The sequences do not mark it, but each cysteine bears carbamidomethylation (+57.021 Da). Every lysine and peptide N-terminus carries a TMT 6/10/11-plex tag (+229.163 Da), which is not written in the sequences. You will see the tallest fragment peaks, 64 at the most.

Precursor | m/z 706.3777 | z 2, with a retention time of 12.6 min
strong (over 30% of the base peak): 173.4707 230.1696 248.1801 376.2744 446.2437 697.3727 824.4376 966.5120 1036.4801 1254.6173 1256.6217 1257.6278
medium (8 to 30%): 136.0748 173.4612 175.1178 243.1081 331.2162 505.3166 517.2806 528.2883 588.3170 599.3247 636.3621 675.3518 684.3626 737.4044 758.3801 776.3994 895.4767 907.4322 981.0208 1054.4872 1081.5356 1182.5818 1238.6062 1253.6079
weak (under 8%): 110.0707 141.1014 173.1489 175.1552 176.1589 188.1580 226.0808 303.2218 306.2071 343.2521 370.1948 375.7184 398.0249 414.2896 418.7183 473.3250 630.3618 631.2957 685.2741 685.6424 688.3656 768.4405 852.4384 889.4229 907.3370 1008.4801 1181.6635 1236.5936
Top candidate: TDAASTMEK (confident)
Share of listed intensity explained: 47% | Cleavages seen: 8 of 8 | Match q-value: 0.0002 | Protein match: Tyrosine-protein phosphatase-like protein (CTHT_0016240, G0S275) | Location: 135-143 | Precursor neutral mass: 1410.741 Da
Labelled peaks:
376.2744: y1+
505.3166: y2+
636.3621: y3+
737.4044: y4+
824.4376: y5+
895.4767: y6+
966.5120: y7+
1081.5356: y8+
331.2162: b1+
446.2437: b2+
517.2806: b3+
588.3170: b4+
675.3518: b5+
776.3994: b6+
907.4322: b7+
1036.4801: b8+
758.3801: b6-H2O+
889.4229: b7-H2O+
303.2218: a1+
1008.4801: a8+
697.3727: precursor-H2O++
230.1696: intact tag

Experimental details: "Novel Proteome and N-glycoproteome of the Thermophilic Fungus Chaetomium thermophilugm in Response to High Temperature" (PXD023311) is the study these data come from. Species sampled: Thermochaetoides thermophila. The sample: strain: CGMCC 3.17990; material: mycelium; medium: CCM medium; time: 3 days growth; temperature: 30, 50 and 55 °C mixed in one TMT set; fraction: 9. The sample was digested using trypsin. Peptides were fragmented with HCD and the spectra were recorded on Q Exactive Plus.